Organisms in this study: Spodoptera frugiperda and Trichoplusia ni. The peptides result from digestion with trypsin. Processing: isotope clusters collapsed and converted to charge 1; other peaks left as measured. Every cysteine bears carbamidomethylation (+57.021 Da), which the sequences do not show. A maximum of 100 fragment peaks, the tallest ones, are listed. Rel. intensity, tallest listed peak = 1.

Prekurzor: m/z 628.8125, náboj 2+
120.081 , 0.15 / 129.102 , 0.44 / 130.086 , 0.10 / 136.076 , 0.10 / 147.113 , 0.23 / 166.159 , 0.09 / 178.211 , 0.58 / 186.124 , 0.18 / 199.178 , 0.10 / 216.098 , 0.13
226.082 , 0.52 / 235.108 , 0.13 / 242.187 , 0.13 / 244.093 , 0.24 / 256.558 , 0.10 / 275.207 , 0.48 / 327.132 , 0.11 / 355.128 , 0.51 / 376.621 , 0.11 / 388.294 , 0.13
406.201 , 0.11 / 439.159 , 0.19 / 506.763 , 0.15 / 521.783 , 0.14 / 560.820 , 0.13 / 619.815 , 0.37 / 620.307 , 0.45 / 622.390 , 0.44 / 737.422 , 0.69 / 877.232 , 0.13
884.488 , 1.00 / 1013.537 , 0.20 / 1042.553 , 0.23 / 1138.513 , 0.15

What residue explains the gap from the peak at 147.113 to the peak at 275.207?
Peak-to-peak difference 128.094; matches lysine (K), residue mass 128.095.

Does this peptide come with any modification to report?
None to report.

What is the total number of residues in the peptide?
A total of 10 residues.

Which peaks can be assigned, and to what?
884.488 (y7), 737.422 (y6), 226.082 (b2-H2O), 355.128 (b3-H2O), 275.207 (y2), 620.307 (p-NH3++), 129.102 (y1-H2O), 622.390 (y5), 619.815 (p-H2O++), 244.093 (b2), 147.113 (y1), 1013.537 (y8), 120.081 (immonium F), 216.098 (a2), 235.108 (internal SF), 242.187 (internal IK), 388.294 (y3), 130.086 (y1-NH3)

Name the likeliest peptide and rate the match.
ENEFDSFIKK (0.99)

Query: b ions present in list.
b2.

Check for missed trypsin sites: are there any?
Missed sites: 1, after K9.